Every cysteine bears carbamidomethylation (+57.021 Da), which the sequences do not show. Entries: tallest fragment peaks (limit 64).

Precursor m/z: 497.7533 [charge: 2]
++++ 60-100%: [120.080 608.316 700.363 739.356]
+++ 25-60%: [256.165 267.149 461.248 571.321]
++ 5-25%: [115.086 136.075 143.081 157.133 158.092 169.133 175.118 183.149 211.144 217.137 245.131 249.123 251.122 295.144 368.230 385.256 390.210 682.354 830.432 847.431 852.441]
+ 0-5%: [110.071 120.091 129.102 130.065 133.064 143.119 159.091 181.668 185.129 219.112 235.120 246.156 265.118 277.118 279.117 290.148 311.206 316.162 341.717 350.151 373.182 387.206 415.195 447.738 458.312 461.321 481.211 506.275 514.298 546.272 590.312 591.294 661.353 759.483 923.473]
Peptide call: FFEGEPIR (99%)
PTMs: none | Molecular formula: C47H67N11O13 | Intensity explained: 47% | Bonds covered: 6 of 7 | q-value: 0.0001
What each peak is: 175.12 y(1) | 385.26 y(3) | 514.30 y(4) | 571.32 y(5) | 700.36 y(6) | 847.43 y(7) | 295.14 b(2) | 481.21 b(4) | 158.09 y(1)-17 | 368.23 y(3)-17 | 682.35 y(6)-18 | 267.15 a(2) | 183.15 int PI-28 | 211.14 int PI | 249.12 int FE-28 | 277.12 int FE | 120.08 imm(F)
Another precursor seems to contribute: AALMFAGSAR (2+, m/z 497.76): 143.08 b(2) | 246.16 y(2) | 256.17 b(3) | 387.21 b(4) | 390.21 y(4) | 461.25 y(5) | 608.32 y(6) | 739.36 y(7) | 852.44 y(8) | 923.47 y(9)

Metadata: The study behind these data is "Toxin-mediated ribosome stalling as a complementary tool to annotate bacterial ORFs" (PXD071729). Material from Mycobacterium tuberculosis H37Rv was analysed. Enzyme: trypsin. Acquisition was done on Orbitrap Eclipse.